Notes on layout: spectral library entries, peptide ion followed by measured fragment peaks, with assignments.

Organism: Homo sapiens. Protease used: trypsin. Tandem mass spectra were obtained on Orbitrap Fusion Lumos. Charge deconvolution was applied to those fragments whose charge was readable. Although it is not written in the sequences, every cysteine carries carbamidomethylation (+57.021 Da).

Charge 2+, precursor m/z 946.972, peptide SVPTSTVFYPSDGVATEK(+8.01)
127.597 | 4
147.906 | 4
147.924 | 5
147.932 | 4
147.951 | 7
147.958 | 9
147.967 | 9
147.976 | 10
147.984 | 16
147.993 | 12
148.002 | 14
148.010 | 22
148.019 | 54
148.039 | 100
148.048 | 56
148.057 | 27
148.066 | 15
148.075 | 17
148.083 | 11
148.092 | 10
148.101 | 8
148.109 | 10
148.117 | 8
148.126 | 5
148.144 | 6
148.160 | 4
148.171 | 4
148.178 | 7
178.246 | 4
179.192 | 4
195.077 | 4
199.108 | 12
272.998 | 5
284.124 | 4
357.011 | 4
369.177 | 7
387.185 | 7 "int PTST"
468.245 | 10
525.316 | 4
526.132 | 4
612.343 | 7 "y6"
617.923 | 5
633.325 | 11 "int PTSTVF"
636.337 | 12
728.492 | 4
766.337 | 5
828.374 | 8
835.914 | 7
885.381 | 8
911.456 | 91 "y9"
913.251 | 5
1036.459 | 8
1064.588 | 10
1074.520 | 46 "y10"
1100.487 | 6
1221.588 | 89 "y11"
1227.125 | 5
1320.674 | 9
1421.698 | 5 "y13"
1430.657 | 18
1508.727 | 13 "b15"
1609.766 | 6 "b16"
1706.832 | 42 "y16"
2054.898 | 11
Certainty: very strong, 99%

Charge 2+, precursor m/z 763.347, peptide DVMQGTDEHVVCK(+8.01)
122.587 | 2
137.104 | 3
147.945 | 3
147.954 | 3
147.963 | 6
147.971 | 5
147.980 | 4
147.989 | 7
147.997 | 9
148.006 | 8
148.014 | 17
148.024 | 22
148.044 | 27
148.053 | 22
148.061 | 11
148.070 | 9
148.079 | 7
148.088 | 8
148.096 | 4
148.105 | 2
148.113 | 4
148.139 | 2
148.148 | 3
148.425 | 2
155.127 | 4 "y1"
187.108 | 15 "a2"
206.875 | 2
208.873 | 2
215.103 | 20 "b2"
255.815 | 2
259.668 | 2
260.106 | 11 "int MQ"
301.605 | 2
315.158 | 13 "y2"
346.144 | 8 "b3"
363.170 | 5
380.725 | 3
414.226 | 9 "y3"
474.203 | 4 "b4"
513.296 | 2 "y4"
573.603 | 2
575.775 | 3
581.776 | 2 "y10-H2O^2"
582.268 | 8 "y10-NH3^2"
590.780 | 6 "y10^2"
650.356 | 3 "y5"
705.838 | 3 "y12^2"
754.844 | 5
779.399 | 7 "y6"
894.424 | 8 "y7"
920.485 | 6
995.470 | 9 "y8"
1013.410 | 5 "b9"
1035.490 | 3
1052.493 | 64 "y9"
1112.473 | 8 "b10"
1162.539 | 3 "y10-H2O"
1163.527 | 15 "y10-NH3"
1180.555 | 15 "y10"
1211.531 | 7 "b11"
1212.550 | 4
1276.554 | 12
1311.592 | 45 "y11"
1525.701 | 100
Certainty: very strong, 99%

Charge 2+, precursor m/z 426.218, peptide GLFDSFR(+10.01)
110.071 | 14
120.081 | 39 "imm F"
129.102 | 2
130.086 | 1
132.006 | 1
136.076 | 7
141.506 | 1
143.118 | 62 "a2"
148.285 | 2
155.118 | 2
156.668 | 2
168.722 | 2
169.097 | 2
171.113 | 8 "b2"
173.128 | 6
175.119 | 2
183.113 | 2
183.149 | 10
185.127 | 13 "y1"
187.107 | 2
188.539 | 2
193.097 | 7
199.181 | 2
201.123 | 3
207.113 | 2 "int SF-CO"
211.144 | 4
216.098 | 2
217.097 | 2 "int SF-H2O"
221.129 | 4
229.431 | 2
233.165 | 9 "int LF-CO"
235.107 | 5 "int SF"
240.098 | 2
251.000 | 3
261.159 | 3 "int LF"
263.103 | 4 "int FD"
271.560 | 3
281.102 | 9
303.155 | 11
313.153 | 4
332.195 | 2 "y2"
338.220 | 3
339.222 | 8
341.166 | 3 "y5^2"
345.699 | 3
407.823 | 11
417.214 | 4 "prec-H2O^2"
419.228 | 43 "y3"
445.281 | 6
491.263 | 4
528.317 | 4
534.255 | 51 "y4"
534.296 | 1
631.359 | 5
641.403 | 9
663.303 | 4
666.286 | 3
680.322 | 2
681.324 | 100 "y5"
688.774 | 2
694.842 | 2
760.806 | 2
830.353 | 2
851.355 | 15
Certainty: very strong, 98%

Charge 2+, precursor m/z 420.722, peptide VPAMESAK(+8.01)
112.076 | 7
120.081 | 9
127.086 | 3
129.102 | 17
130.086 | 3
136.076 | 8
137.116 | 5 "y1-H2O"
141.102 | 3
147.076 | 4
147.113 | 5
148.000 | 3
148.008 | 4
148.017 | 7
148.026 | 9
148.046 | 8
148.055 | 5
148.063 | 3
155.127 | 6 "y1"
159.076 | 4
169.097 | 4
169.133 | 3 "a2"
175.071 | 3
175.119 | 4
177.102 | 15
183.113 | 3
185.127 | 3
187.144 | 8
197.128 | 5 "b2"
201.123 | 4
205.097 | 4
215.139 | 6
245.077 | 3
251.068 | 4
265.118 | 5
272.171 | 3
274.187 | 3
313.195 | 3 "y3"
314.195 | 6
348.134 | 10
368.197 | 3
370.665 | 3
371.668 | 6
403.230 | 4
426.244 | 15
444.211 | 4
461.236 | 3
484.205 | 6
484.283 | 3
527.292 | 8
563.280 | 4
566.294 | 9
573.280 | 12 "y5"
597.289 | 6
619.272 | 3
626.361 | 12
627.379 | 6
637.284 | 3
639.392 | 5
644.317 | 29 "y6"
647.339 | 3
667.342 | 9
684.405 | 5
727.406 | 17
741.370 | 100 "y7"
Certainty: very strong, 98%